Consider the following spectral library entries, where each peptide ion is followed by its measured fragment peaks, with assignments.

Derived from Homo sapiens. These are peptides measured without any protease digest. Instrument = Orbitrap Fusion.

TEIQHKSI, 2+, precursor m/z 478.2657
101.069|0.065
102.055|0.058 immonium E
110.071|0.300 immonium H
129.103|0.417
132.102|0.074 y1
140.071|0.228
168.066|0.168
171.077|0.078
173.129|0.105
185.093|0.175
189.087|0.065
197.129|0.071
203.103|1.000 a2
213.088|0.046 b2-H2O
215.139|0.073
219.135|0.113 y2
220.120|0.054
221.104|0.065
231.098|0.754 b2
242.151|0.048 int IQ
248.115|0.147
248.151|0.108
249.099|0.212
266.126|0.088 int QH
266.162|0.598 int HK
284.161|0.049
317.146|0.066
328.211|0.116
344.183|0.063 b3
347.229|0.236 y3
353.193|0.070 int HKS
361.200|0.054
363.221|0.057 y6(2+)
376.209|0.067
377.194|0.201
379.210|0.299 int IQH
394.220|0.054 int QHK
418.736|0.071 y7-H2O(2+)
421.724|0.046
422.278|0.070
464.226|0.102
466.278|0.076 y4-H2O
484.289|0.413 y4
507.305|0.246 int IQHK
527.320|0.063
558.362|0.211
577.309|0.047
581.306|0.052 a5
594.337|0.393 y5-H2O
595.322|0.202 y5-NH3
609.296|0.054 b5
610.331|0.065
612.348|0.219 y5
618.338|0.061
636.349|0.081
637.404|0.056
655.415|0.543
707.423|0.046 y6-H2O
725.432|0.294 y6
737.397|0.070 b6
738.420|0.046
842.439|0.082
854.472|0.053 y7
961.499|0.073
Posterior probability: 99%

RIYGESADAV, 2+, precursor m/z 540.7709
101.071|0.018
102.055|0.033 immonium E
110.071|0.050
118.086|0.082 y1
120.081|0.022
129.102|0.114
131.081|0.014 int SA-CO
136.076|0.072 immonium Y
143.118|0.033
159.076|0.045 int SA
173.092|0.042
173.128|0.029
173.444|0.072
182.082|0.035
187.072|0.049 int GE
189.124|0.063 y2
201.088|0.019
215.139|0.014
225.171|0.015
229.119|0.015
240.134|0.021
259.165|0.018
274.103|0.050 int GES
314.831|0.018
314.856|0.020
326.183|0.015
352.198|0.041
419.149|0.023
431.706|0.015
490.278|0.036 b4
531.804|0.019
586.262|0.019
591.330|0.030 a5
619.321|0.183 b5
637.332|0.076
678.361|0.037 a6
688.340|0.124 b6-H2O
706.353|0.146 b6
722.258|0.015
749.397|0.114 a7
752.361|0.082
756.505|0.015
759.377|0.026 b7-H2O
775.376|0.025
777.391|0.110 b7
786.341|0.020
820.431|0.141
823.391|0.020
837.286|0.062
863.391|0.034
871.425|0.016
874.400|0.034 b8-H2O
874.538|0.029
874.635|0.023
875.389|0.089 b8-NH3
880.412|0.062
892.417|1.000 b8
926.247|0.017
935.462|0.019 a9
952.441|0.029
963.452|0.120 b9
966.325|0.026
1044.920|0.019
1079.627|0.158
Posterior probability: 99%

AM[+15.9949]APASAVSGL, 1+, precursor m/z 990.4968
141.102|0.054
169.097|0.244
173.438|0.211
173.448|0.268
202.053|0.128
219.080|0.499 b2
226.120|0.054 b3-CH4SO
238.119|0.214 int PAS-H2O
240.135|0.117 int APA
256.130|0.280 int PAS
258.145|0.054 y3-H2O
276.156|0.085 y3
290.117|0.494 b3
290.617|0.046
299.172|0.133
309.157|0.596
311.172|0.062
315.890|0.051
315.941|0.061
315.959|0.053
316.133|0.098 int M[+15.9949]AP
327.167|1.000 int APAS
342.111|0.049
344.194|0.088
359.138|0.052
361.154|0.048
380.194|0.076
387.171|0.201 b4
394.210|0.066 b5-CH4SO
398.206|0.276
398.241|0.257
408.225|0.055
420.612|0.072
420.645|0.087
426.236|0.568 int PASAV
430.214|0.057 a5
453.247|0.060
458.208|0.220 b5
469.277|0.151
481.242|0.183 b6-CH4SO
497.273|0.173
513.268|0.100 int PASAVS
524.287|0.061
527.230|0.229 b6-H2O
534.268|0.137
545.241|0.221 b6
552.281|0.125 b7-CH4SO
568.309|0.069
574.325|0.060
588.285|0.084 a7
598.267|0.173 b7-H2O
616.278|0.318 b7
623.355|0.135
644.307|0.067
651.349|0.260 b8-CH4SO
681.043|0.057
683.374|0.127 y8-H2O
701.383|0.355 y8
715.347|0.069 b8
738.386|0.070 b9-CH4SO
756.885|0.064
772.427|0.099 y9
774.101|0.064
877.524|0.108
Posterior probability: 99%

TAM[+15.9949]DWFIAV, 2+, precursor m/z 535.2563
110.071|0.120
118.086|0.732 y1
120.081|0.296 immonium F
129.102|0.131
136.076|0.103
143.118|0.241
159.092|0.123 immonium W
173.439|0.171
183.113|0.184
185.129|0.077 int IA
189.124|1.000 y2
219.080|0.052 int AM[+15.9949]
232.113|0.134
233.166|0.163
244.112|0.101
244.166|0.104
251.151|0.111
263.070|0.255 int M[+15.9949]D
273.135|0.056
280.096|0.079
299.063|0.066
301.130|0.104
302.115|0.149 b3-H2O
306.160|0.046 int WF-CO
317.927|0.054
320.128|0.108 b3
334.107|0.326 int AM[+15.9949]D
334.156|0.103 int WF
370.658|0.129
403.158|0.123
417.145|0.124 b4-H2O
422.176|0.053
423.293|0.053
432.225|0.191
435.155|0.496 b4
449.150|0.234 int M[+15.9949]DW
449.182|0.141 int DWF
485.793|0.077
492.191|0.052
532.221|0.062
537.202|0.046
545.309|0.069
564.216|0.103
575.228|0.074
582.224|0.051
593.240|0.350 a5
603.221|0.093 b5-H2O
621.233|0.410 b5
685.415|0.053
686.293|0.232
704.305|0.533 b6-CH4SO
713.410|0.050
722.300|0.066
723.284|0.078
740.308|0.166 a6
750.292|0.416 b6-H2O
756.518|0.048
768.304|0.675 b6
798.500|0.172
799.381|0.070
826.495|0.176
853.393|0.053 a7
881.393|0.051 b7
883.235|0.052
Posterior probability: 99%